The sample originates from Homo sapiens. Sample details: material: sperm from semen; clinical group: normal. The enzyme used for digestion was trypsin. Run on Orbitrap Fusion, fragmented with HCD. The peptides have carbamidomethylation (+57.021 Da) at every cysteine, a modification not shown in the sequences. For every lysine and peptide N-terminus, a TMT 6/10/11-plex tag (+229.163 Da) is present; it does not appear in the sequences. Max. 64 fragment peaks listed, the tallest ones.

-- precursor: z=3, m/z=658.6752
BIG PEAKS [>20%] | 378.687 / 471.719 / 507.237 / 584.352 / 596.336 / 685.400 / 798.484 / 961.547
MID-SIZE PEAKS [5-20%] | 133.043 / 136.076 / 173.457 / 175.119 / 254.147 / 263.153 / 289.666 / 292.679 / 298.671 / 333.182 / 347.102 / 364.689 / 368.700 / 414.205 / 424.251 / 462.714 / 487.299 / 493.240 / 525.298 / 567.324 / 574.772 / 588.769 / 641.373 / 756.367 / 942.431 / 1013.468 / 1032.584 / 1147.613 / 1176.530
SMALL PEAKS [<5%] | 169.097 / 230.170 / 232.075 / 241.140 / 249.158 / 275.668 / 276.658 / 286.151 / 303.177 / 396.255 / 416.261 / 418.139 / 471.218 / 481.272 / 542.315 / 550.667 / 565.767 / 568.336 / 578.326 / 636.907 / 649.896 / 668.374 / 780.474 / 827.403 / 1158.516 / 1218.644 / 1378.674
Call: GHTACADAYLTPAIQR
Match confidence: 99%
Not ruled out: -
Chemical formula: C82[13C]4H137N24[15N]O26S
Precursor mass error: +2.3 ppm
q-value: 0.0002
Protein: 5-oxoprolinase (OPLAH, O14841)
Residues: 232-247
Taxon: Homo sapiens
Measured neutral mass: 1973.004 Da
Peak annotations:
- 133.043: C(cam) immonium
- 136.076: Y immonium
- 169.097: PA internal
- 175.119: y(1)
- 230.170: tag ion
- 232.075: AC internal
- 254.147: b(3)-H2O++
- 263.153: b(3)++
- 286.151: y(2)-NH3
- 289.666: b(4)-H2O++
- 292.679: y(5)++
- 298.671: b(4)++
- 303.177: y(2)
- 347.102: CAD internal
- 378.687: b(5)++
- 396.255: a(2)
- 414.205: b(6)++
- 416.261: y(3)
- 418.139: ACAD internal
- 424.251: b(2)
- 462.714: b(7)-H2O++
- 471.719: b(7)++
- 481.272: y(8)++
- 487.299: y(4)
- 507.237: b(8)++
- 525.298: b(3)
- 567.324: y(5)-NH3
- 578.326: b(4)-H2O
- 584.352: y(5)
- 588.769: b(9)++
- 596.336: b(4)
- 668.374: y(6)-NH3
- 685.400: y(6)
- 756.367: b(5)
- 780.474: y(7)-H2O
- 798.484: y(7)
- 827.403: b(6)
- 942.431: b(7)
- 961.547: y(8)
- 1013.468: b(8)
- 1032.584: y(9)
- 1147.613: y(10)
- 1158.516: b(9)-H2O
- 1176.530: b(9)
- 1218.644: y(11)
- 1378.674: y(12)